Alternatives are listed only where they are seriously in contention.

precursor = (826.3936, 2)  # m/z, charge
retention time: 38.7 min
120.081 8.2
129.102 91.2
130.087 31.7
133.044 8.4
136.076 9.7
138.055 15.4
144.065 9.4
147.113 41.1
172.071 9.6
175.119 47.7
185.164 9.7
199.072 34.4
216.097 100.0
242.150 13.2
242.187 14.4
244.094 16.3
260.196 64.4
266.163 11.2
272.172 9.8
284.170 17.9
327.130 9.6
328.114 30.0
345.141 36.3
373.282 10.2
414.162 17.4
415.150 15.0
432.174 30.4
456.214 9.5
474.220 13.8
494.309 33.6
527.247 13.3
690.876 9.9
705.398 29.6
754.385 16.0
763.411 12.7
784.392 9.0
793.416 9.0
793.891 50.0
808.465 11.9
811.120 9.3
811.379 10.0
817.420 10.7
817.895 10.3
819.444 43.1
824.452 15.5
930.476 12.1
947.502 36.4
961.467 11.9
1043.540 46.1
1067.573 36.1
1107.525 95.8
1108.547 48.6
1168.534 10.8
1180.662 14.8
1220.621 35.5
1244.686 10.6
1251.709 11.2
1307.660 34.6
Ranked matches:
* TNESLC(cam)QNNM(ox)AILK, 99%
Calculated monoisotopic mass: 1650.7705 Da; Share of listed intensity explained: 63%; Bonds covered: 10 of 13; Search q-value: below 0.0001; Protein: Exportin-1 (100113768, A0A7M7HDB8); Protein positions: 154-167; Organism: Nasonia vitripennis; Neutral mass: 1650.773 Da; Order not fixed by the main ion series: T1-N2, N9-A11
Ion assignments: y(1) = 147.113, y(2) = 260.196, y(3) = 373.282, y(6) = 705.398, y(7) = 819.444, y(8) = 947.502, y(9) = 1107.525, y(10) = 1220.621, y(11) = 1307.660, b(2) = 216.097, b(3) = 345.141, b(4) = 432.174, y(1)-H2O = 129.102, y(1)-NH3 = 130.087, y(2)-H2O = 242.187, y(8)-NH3 = 930.476, y(9)-CH4SO = 1043.540, b(2)-NH3 = 199.072, b(3)-H2O = 327.130, b(3)-NH3 = 328.114, b(4)-H2O = 414.162, b(4)-NH3 = 415.150, b(5)-H2O = 527.247, NE internal = 244.094, imm C(cam) = 133.044

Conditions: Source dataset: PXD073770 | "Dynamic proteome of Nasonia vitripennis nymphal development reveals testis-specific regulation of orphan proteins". Material from Nasonia vitripennis was analysed. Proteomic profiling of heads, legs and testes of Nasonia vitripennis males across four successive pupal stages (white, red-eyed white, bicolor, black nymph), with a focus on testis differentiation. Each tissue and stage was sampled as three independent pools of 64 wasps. Digestion: trypsin. Spectra were acquired on Q Exactive HF.